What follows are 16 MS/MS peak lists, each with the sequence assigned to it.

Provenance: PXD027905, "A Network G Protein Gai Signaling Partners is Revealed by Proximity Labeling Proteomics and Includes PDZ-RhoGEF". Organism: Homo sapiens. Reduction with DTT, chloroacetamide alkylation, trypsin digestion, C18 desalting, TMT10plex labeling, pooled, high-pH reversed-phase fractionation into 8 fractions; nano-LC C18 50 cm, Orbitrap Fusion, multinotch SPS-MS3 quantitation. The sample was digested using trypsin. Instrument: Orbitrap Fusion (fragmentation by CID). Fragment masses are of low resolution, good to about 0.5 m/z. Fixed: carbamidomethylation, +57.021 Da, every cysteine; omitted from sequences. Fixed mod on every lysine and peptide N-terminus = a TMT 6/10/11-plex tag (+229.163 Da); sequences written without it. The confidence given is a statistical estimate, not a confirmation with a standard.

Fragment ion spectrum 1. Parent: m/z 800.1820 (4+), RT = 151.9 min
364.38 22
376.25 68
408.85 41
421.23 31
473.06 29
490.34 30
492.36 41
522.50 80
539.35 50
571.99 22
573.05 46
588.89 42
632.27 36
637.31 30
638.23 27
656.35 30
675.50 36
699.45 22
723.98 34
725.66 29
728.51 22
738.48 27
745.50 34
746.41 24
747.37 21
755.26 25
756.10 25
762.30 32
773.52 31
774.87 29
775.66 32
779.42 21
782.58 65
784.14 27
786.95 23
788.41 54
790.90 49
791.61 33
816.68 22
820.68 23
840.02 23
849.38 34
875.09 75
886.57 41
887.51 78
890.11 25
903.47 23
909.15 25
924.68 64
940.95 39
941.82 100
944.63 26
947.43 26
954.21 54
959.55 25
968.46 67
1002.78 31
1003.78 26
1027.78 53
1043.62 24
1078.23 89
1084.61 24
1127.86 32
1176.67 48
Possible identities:
#1 LFPSAAQVTFQEEAVSSPEVIFVAVFR: 99%
Modified residues: only the fixed ones
Monoisotopic mass: 3196.7011 Da
From protein: Metalloreductase STEAP3 (STEAP3, Q658P3)
Matched peaks: 1078.23 = y19^2+, 875.09 = b14^2+, 968.46 = b16^2+, 924.68 = b15^2+, 954.21 = y17^2+, 1027.78 = y18^2+, 1176.67 = y10, 492.36 = y4, 745.50 = b5, 1127.86 = y20^2+, 1002.78 = b17-H2O^2+, 421.23 = y3, 490.34 = b2, 725.66 = y13^2+, 738.48 = y6, 944.63 = b7, 890.11 = y16^2+, 1043.62 = b8, 816.68 = b6 or y15-H2O^2+

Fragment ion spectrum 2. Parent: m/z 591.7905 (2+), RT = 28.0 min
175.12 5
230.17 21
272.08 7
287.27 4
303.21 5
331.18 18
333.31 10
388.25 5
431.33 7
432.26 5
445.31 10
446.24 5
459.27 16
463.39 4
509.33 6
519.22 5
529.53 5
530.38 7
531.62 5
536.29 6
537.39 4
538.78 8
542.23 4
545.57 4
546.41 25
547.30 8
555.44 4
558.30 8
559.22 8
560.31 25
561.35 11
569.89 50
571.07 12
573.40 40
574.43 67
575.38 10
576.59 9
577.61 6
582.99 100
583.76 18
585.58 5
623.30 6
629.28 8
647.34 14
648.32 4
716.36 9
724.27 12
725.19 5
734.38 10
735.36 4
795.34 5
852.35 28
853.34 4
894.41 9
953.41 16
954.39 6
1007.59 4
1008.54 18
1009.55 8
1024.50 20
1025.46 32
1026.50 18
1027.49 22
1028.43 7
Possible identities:
#1 TGATSSCNR: 99%
Modified residues: only the fixed ones
Monoisotopic mass: 1181.5662 Da
From protein: Histone-lysine N-methyltransferase 2D (KMT2D, O14686)
Matched peaks: 582.99 = precursor-H2O^2+, 852.35 = y8, 560.31 = b4, 331.18 = b1, 1008.54 = b8, 459.27 = b3, 647.34 = b5, 724.27 = y6, 561.35 = b4 isotope, 734.38 = b6, 716.36 = b6-H2O, 894.41 = b7, 1009.55 = b8 isotope, 629.28 = b5-H2O, 431.33 = a3, 272.08 = y2-NH3, 623.30 = y5, 536.29 = y4, 303.21 = a1, 388.25 = b2, 175.12 = y1, 795.34 = y7, 725.19 = y6 isotope, 519.22 = y4-NH3, 853.34 = y8 isotope, 735.36 = b6 isotope, 648.32 = b5 isotope, 542.23 = b4-H2O

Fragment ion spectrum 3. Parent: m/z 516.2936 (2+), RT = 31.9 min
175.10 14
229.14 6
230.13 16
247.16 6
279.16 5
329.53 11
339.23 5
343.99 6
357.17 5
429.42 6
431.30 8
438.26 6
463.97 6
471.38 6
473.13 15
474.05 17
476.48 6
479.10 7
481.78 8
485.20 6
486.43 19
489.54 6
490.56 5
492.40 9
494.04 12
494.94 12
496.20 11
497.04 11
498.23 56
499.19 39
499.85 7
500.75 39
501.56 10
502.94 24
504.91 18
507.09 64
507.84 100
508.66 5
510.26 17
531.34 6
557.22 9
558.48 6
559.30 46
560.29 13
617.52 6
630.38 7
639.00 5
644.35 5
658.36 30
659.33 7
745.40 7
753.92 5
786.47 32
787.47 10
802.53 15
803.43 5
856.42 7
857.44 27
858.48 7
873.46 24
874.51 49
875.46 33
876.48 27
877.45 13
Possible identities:
#1 GGSQVQAR: 99%
Modified residues: only the fixed ones
Monoisotopic mass: 1030.5722 Da
From protein: SURP and G-patch domain-containing protein 2 (SUGP2, Q8IX01)
Matched peaks: 507.09 = precursor-H2O^2+, 559.30 = b4, 786.47 = b6, 658.36 = b5, 857.44 = b7, 473.13 = y4, 175.10 = y1, 560.29 = b4 isotope, 787.47 = b6 isotope, 431.30 = b3, 745.40 = y7, 659.33 = b5 isotope, 630.38 = a5, 858.48 = b7 isotope, 229.14 = y2-NH3, 531.34 = a4, 357.17 = y3-NH3

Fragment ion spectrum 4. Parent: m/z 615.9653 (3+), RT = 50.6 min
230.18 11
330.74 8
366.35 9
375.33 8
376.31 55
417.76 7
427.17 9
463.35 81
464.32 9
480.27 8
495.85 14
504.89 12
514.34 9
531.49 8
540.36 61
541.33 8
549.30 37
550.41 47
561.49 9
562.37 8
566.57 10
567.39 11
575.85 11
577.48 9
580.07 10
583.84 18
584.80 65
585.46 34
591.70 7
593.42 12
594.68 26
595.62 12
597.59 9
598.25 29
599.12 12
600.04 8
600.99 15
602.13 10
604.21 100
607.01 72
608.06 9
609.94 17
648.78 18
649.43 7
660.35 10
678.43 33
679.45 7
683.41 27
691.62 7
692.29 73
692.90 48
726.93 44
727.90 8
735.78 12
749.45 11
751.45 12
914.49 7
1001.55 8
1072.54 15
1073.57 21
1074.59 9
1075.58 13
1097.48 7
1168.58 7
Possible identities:
#1 GCCSSASSAAQSSK: 90%
Modified residues: only the fixed ones
Monoisotopic mass: 1844.8762 Da
From protein: Choline transporter-like protein 1 (SLC44A1, Q8WWI5)
Matched peaks: 463.35 = y2, 692.29 = b12^2+, 584.80 = b10^2+, 540.36 = b9-H2O^2+, 376.31 = y1, 550.41 = y3, 726.93 = b13-H2O^2+, 549.30 = b9^2+, 678.43 = y4, 683.41 = b12-H2O^2+, 648.78 = b11^2+, 504.89 = b8-H2O^2+, 735.78 = b13^2+, 749.45 = y5, 575.85 = b10-H2O^2+, 660.35 = y4-H2O, 464.32 = y2 isotope, 375.33 = y5^2+, 679.45 = y4 isotope, 1168.58 = b10, 1097.48 = b9

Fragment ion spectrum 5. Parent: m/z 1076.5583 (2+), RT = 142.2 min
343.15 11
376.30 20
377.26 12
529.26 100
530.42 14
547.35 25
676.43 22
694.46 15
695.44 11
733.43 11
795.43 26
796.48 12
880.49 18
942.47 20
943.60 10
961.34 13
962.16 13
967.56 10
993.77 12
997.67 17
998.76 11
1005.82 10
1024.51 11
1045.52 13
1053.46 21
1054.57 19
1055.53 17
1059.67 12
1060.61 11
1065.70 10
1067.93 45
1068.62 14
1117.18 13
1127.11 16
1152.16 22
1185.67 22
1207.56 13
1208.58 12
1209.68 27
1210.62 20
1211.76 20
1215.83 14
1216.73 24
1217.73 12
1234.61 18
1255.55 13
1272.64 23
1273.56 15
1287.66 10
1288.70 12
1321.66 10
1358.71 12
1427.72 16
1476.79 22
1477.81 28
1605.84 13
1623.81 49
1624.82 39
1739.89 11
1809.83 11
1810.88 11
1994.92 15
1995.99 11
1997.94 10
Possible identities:
#1 IADFGFSNEFTFGNK: 99%
Modified residues: only the fixed ones
Monoisotopic mass: 2151.1043 Da
From protein: Serine/threonine-protein kinase MARK2 (MARK2, Q7KZI7)
Matched peaks: 529.26 = b3, 1623.81 = y12, 1067.93 = precursor-H2O^2+, 1624.82 = y12 isotope, 795.43 = y5, 547.35 = y3, 1272.64 = y9, 1185.67 = y8, 676.43 = b4, 1476.79 = y11, 1210.62 = b9, 376.30 = y1, 942.47 = y6, 880.49 = b6, 694.46 = y4, 1273.56 = y9 isotope, 530.42 = b3 isotope, 1605.84 = b12, 796.48 = y5 isotope, 1809.83 = y14, 1810.88 = y14 isotope, 733.43 = b5, 343.15 = b1, 967.56 = b7, 943.60 = y6 isotope

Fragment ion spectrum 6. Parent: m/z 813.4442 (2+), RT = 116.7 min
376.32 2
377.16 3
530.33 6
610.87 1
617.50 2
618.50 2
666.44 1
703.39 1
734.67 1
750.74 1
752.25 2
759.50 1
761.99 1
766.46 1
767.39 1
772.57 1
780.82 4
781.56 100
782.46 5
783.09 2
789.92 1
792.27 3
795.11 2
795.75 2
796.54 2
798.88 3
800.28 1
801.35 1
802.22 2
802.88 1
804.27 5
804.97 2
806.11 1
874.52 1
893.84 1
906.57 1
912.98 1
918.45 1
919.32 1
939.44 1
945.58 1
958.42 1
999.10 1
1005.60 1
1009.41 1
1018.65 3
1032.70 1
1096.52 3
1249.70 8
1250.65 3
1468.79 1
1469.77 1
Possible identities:
#1 M[+15.9949]PSFGMLSPGK: 90%
Modified residues: oxidation on M1
Monoisotopic mass: 1624.8723 Da
From protein: Protein AHNAK2 (AHNAK2, Q8IVF2)
Matched peaks: 1249.70 = y10, 530.33 = y3, 1096.52 = b8, 377.16 = b1, 1250.65 = b10, 376.32 = y1

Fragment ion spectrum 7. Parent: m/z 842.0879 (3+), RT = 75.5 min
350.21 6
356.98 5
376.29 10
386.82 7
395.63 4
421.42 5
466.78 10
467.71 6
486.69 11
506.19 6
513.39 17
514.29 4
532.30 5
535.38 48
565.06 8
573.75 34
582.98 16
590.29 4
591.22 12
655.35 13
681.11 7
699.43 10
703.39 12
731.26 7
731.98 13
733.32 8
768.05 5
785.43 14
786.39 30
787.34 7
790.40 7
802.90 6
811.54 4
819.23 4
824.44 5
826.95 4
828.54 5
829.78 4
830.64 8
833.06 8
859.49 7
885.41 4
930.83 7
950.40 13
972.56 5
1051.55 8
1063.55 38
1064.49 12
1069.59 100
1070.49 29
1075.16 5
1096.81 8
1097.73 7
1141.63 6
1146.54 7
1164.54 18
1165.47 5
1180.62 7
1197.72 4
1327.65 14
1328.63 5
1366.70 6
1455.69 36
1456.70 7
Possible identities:
#1 AGSSGNSCITYQPSVSGEHK: 99%
Modified residues: only the fixed ones
Monoisotopic mass: 2523.2429 Da
From protein: Phosphatidylinositol 4-phosphate 5-kinase type-1 alpha (PIP5K1A, Q99755)
Matched peaks: 1069.59 = y8, 535.38 = y8^2+, 1063.55 = b9, 1455.69 = b12, 573.75 = b10-H2O^2+, 786.39 = y5, 1070.49 = y8 isotope, 1164.54 = b10, 513.39 = y2, 582.98 = b10^2+, 1327.65 = b11, 950.40 = b8, 655.35 = b11-H2O^2+, 703.39 = b6, 1064.49 = b9 isotope, 486.69 = y7^2+, 699.43 = y4, 376.29 = y1, 1051.55 = y8-H2O, 787.34 = y5 isotope, 790.40 = b7, 1180.62 = y9-NH3, 1146.54 = b10-H2O, 681.11 = y10^2+, 1456.70 = b12 isotope, 350.21 = y4^2+, 1328.63 = b11 isotope, 768.05 = b13-H2O^2+, 1165.47 = b10 isotope, 532.30 = b4, 972.56 = y7, 885.41 = y6, 1197.72 = y9, 811.54 = b14-H2O^2+

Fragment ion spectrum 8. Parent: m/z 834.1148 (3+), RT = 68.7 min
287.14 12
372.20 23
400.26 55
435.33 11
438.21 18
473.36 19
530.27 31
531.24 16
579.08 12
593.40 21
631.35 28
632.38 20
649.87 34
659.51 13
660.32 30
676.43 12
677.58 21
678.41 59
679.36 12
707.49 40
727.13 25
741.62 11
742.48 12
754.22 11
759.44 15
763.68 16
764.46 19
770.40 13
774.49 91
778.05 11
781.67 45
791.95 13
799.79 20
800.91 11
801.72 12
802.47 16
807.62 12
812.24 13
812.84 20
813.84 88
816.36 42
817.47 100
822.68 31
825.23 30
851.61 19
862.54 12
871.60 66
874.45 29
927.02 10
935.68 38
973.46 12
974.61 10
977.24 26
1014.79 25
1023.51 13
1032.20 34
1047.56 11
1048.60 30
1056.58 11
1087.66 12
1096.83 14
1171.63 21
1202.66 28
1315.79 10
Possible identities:
#1 HAPINSAQHLDNVDQTGPK: 99%
Modified residues: only the fixed ones
Monoisotopic mass: 2499.3236 Da
From protein: Ribosomal RNA-processing protein 8 (RRP8, O43159)
Matched peaks: 813.84 = b13^2+, 871.60 = b14^2+, 707.49 = b11^2+, 935.68 = b15^2+, 649.87 = b10^2+, 1032.20 = y17^2+, 530.27 = y3, 1048.60 = b8, 874.45 = y6, 1202.66 = y9, 631.35 = y4, 1014.79 = b17^2+, 727.13 = y11^2+, 593.40 = b9^2+, 473.36 = y2, 764.46 = b12^2+, 438.21 = b2, 759.44 = y5, 1087.66 = y8, 862.54 = b14-H2O^2+, 973.46 = y7, 1315.79 = y10

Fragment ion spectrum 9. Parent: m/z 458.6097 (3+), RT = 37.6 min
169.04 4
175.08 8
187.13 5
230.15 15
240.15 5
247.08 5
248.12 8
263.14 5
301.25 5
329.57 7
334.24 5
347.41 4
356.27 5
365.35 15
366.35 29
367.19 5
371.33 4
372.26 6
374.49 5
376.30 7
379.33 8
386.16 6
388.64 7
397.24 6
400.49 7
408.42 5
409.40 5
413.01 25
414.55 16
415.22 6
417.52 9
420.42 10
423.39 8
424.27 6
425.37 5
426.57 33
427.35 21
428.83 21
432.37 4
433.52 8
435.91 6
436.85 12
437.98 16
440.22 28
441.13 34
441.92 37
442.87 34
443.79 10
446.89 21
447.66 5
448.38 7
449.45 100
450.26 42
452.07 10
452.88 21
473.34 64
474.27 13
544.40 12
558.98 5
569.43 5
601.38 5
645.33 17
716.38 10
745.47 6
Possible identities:
#1 AATAATQGPK: 90%
Modified residues: only the fixed ones
Monoisotopic mass: 1372.8080 Da
From protein: Zinc finger protein 48 (ZNF48, Q96MX3)
Matched peaks: 473.34 = y2 or b3, 452.88 = precursor-H2O^3+, 544.40 = b4, 716.38 = b6, 376.30 = y1, 372.26 = b2, 301.25 = b1

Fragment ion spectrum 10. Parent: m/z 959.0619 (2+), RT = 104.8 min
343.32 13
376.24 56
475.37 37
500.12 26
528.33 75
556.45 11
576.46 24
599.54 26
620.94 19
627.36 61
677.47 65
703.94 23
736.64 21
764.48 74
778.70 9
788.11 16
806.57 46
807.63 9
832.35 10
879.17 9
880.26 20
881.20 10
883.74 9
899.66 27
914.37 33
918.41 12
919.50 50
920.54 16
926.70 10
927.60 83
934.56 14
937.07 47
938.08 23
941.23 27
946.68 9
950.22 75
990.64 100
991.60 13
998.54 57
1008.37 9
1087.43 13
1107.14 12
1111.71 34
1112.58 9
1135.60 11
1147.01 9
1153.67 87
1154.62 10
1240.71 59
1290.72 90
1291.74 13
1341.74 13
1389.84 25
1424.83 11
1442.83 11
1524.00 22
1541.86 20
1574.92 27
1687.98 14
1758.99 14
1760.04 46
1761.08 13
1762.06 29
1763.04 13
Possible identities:
#1 IGQVHYALETTVK: 99%
Modified residues: only the fixed ones
Monoisotopic mass: 1916.1137 Da
From protein: Leucyl-cystinyl aminopeptidase (LNPEP, Q9UIQ6)
Matched peaks: 990.64 = y7, 1290.72 = y9, 1153.67 = y8, 927.60 = b6, 950.22 = precursor-H2O^2+, 528.33 = b3, 764.48 = b5, 677.47 = y4, 627.36 = b4, 1240.71 = b9, 998.54 = b7, 376.24 = y1, 919.50 = y6, 806.57 = y5, 475.37 = y2, 1111.71 = b8, 1574.92 = y12, 1389.84 = y10, 576.46 = y3, 1541.86 = b12, 620.94 = b9^2+, 788.11 = y12^2+, 920.54 = y6 isotope, 343.32 = b1, 1341.74 = b10, 1291.74 = y9 isotope, 991.60 = y7 isotope, 1135.60 = y8-H2O, 1424.83 = b11-H2O, 556.45 = b8^2+, 1442.83 = b11, 1154.62 = y8 isotope, 807.63 = y5 isotope, 1112.58 = b8 isotope

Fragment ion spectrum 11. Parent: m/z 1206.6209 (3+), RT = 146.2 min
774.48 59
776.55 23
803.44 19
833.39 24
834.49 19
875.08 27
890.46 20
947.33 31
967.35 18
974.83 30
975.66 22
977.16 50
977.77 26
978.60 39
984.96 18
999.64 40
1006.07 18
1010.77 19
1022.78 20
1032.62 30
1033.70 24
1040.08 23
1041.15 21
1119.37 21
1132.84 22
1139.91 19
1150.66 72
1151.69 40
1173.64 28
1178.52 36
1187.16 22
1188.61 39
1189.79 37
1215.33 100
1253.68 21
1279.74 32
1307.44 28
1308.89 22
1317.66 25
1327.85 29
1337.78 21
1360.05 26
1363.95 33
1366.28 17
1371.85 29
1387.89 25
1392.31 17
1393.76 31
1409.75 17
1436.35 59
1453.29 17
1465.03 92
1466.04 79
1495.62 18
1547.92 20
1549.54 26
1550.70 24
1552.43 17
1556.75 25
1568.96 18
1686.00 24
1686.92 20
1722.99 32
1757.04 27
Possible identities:
#1 GPPPPVGPAGSGYSGGLALAEYDQPYGGFLDILR: 90%
Modified residues: only the fixed ones
Monoisotopic mass: 3616.8405 Da
From protein: Cyclin-G-associated kinase (GAK, O14976)
Matched peaks: 1150.66 = y10, 774.48 = b6, 999.64 = b9, 1151.69 = y10 isotope, 1393.76 = y12, 875.08 = b18^2+, 1757.04 = y15, 1556.75 = y13, 833.39 = y7, 1686.00 = y14, 776.55 = y6, 1686.92 = y14 isotope, 1022.78 = b21-H2O^2+, 890.46 = y8, 967.35 = b20^2+, 1495.62 = b29^2+

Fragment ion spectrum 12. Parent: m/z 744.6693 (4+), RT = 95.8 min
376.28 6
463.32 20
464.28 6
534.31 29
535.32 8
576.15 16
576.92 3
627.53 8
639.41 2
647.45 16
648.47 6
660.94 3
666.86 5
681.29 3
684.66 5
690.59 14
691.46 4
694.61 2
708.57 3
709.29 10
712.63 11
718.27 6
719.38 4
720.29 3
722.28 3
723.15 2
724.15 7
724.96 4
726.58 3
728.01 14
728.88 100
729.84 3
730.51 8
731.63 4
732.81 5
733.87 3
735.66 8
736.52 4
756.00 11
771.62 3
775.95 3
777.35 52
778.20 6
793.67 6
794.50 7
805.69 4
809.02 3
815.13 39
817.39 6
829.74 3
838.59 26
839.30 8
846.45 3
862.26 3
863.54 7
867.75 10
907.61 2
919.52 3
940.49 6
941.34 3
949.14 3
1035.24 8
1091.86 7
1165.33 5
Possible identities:
#1 RNPNVNLTDKDGNTALM[+15.9949]IASK: 99%
Modified residues: oxidation on M17
Monoisotopic mass: 2974.6478 Da
From protein: Kinase D-interacting substrate of 220 kDa (KIDINS220, Q9ULH0)
Matched peaks: 777.35 = b17^3+, 815.13 = b18^3+, 534.31 = y3, 838.59 = b19^3+, 463.32 = y2, 576.15 = b11^3+, 647.45 = y4, 690.59 = b15^3+, 756.00 = y17^3+, 867.75 = b20^3+, 1035.24 = b15^2+, 535.32 = y3 isotope, 794.50 = y5, 863.54 = b11^2+, 376.28 = y1, 464.28 = y2 isotope, 648.47 = y4 isotope, 949.14 = b13^2+, 919.52 = y13^2+, 907.61 = y6

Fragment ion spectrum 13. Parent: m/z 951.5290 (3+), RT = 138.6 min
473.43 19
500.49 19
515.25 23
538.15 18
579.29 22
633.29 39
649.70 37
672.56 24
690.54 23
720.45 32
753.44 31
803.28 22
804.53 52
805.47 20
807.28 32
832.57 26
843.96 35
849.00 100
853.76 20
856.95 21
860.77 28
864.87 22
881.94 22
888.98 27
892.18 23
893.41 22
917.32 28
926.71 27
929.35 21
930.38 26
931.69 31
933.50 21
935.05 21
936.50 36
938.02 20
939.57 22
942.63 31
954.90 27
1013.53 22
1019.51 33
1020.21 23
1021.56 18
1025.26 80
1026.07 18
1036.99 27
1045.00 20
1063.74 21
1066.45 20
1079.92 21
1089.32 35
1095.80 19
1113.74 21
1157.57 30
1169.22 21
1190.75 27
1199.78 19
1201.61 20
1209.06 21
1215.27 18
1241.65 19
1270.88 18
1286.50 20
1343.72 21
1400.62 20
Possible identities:
#1 HIGNDIVTIVFQEPGAQPFSPK: 90%
Modified residues: only the fixed ones
Monoisotopic mass: 2851.5638 Da
From protein: Signal-induced proliferation-associated 1-like protein 1 (SIPA1L1, O43166)
Matched peaks: 1025.26 = b17^2+, 804.53 = y5, 633.29 = b4-H2O, 1157.57 = y9, 1190.75 = b20^2+, 579.29 = y9^2+, 938.02 = y15^2+, 1286.50 = y10, 805.47 = y5 isotope, 473.43 = y2

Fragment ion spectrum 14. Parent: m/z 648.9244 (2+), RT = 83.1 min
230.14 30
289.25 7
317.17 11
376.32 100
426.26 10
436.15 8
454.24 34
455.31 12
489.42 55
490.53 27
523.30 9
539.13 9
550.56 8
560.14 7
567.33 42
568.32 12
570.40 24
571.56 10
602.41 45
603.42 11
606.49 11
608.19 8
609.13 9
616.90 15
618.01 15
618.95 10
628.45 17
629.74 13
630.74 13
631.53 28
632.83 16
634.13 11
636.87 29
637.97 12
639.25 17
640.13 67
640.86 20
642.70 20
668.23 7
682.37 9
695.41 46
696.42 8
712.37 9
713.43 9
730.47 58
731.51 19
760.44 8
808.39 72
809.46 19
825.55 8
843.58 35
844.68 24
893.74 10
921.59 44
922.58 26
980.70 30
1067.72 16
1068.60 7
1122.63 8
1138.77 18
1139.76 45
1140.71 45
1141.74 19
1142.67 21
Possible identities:
#1 SHLQLIK: 99%
Modified residues: only the fixed ones
Monoisotopic mass: 1295.8331 Da
From protein: Dedicator of cytokinesis protein 10 (DOCK10, Q96BY6)
Matched peaks: 376.32 = y1, 808.39 = b5, 640.13 = precursor-H2O^2+, 730.47 = y4, 489.42 = y2, 695.41 = b4, 602.41 = y3, 921.59 = b6, 567.33 = b3, 843.58 = y5, 454.24 = b2, 980.70 = y6, 922.58 = b6 isotope, 844.68 = y5 isotope, 809.46 = b5 isotope, 731.51 = y4 isotope, 568.32 = b3 isotope, 455.31 = b2 isotope, 603.42 = y3 isotope, 317.17 = b1, 426.26 = a2, 696.42 = b4 isotope, 825.55 = y5-H2O, 436.15 = b2-H2O, 289.25 = a1

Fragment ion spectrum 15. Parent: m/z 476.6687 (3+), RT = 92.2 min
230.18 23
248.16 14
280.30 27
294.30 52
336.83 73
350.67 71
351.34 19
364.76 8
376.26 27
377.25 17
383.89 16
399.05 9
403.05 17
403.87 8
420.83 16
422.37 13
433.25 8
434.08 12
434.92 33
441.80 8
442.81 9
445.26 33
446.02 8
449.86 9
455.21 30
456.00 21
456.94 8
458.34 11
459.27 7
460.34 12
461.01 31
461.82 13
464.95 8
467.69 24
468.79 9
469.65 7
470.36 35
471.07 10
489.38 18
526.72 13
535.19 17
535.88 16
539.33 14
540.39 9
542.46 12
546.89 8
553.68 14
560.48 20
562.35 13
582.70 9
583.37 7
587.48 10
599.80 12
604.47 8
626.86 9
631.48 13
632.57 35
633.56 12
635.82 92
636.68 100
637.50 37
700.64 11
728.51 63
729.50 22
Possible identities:
#1 KIPAALK: 99%
Modified residues: only the fixed ones
Monoisotopic mass: 1426.9844 Da
From protein: FYVE, RhoGEF and PH domain-containing protein 6 (FGD6, Q6ZV73)
Matched peaks: 728.51 = y5, 294.30 = b1^2+, 470.36 = b5^2+, 434.92 = b4^2+, 376.26 = y1, 729.50 = y5 isotope, 560.48 = y3, 489.38 = y2, 631.48 = y4, 700.64 = b2, 587.48 = b1, 364.76 = y5^2+

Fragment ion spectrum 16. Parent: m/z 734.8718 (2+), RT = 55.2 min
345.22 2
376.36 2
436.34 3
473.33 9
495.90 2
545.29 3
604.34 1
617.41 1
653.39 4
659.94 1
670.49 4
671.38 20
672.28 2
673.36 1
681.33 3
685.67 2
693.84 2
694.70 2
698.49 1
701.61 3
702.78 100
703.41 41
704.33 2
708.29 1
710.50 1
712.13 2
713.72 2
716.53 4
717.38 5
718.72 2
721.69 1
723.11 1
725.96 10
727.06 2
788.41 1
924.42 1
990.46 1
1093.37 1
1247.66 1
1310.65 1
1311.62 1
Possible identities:
#1 DAENESM[+15.9949]AK: 90%
Modified residues: oxidation on M7
Monoisotopic mass: 1467.7281 Da
From protein: Formin-like protein 1 (FMNL1, O95466)
Matched peaks: 725.96 = precursor-H2O^2+, 681.33 = y4, 545.29 = b3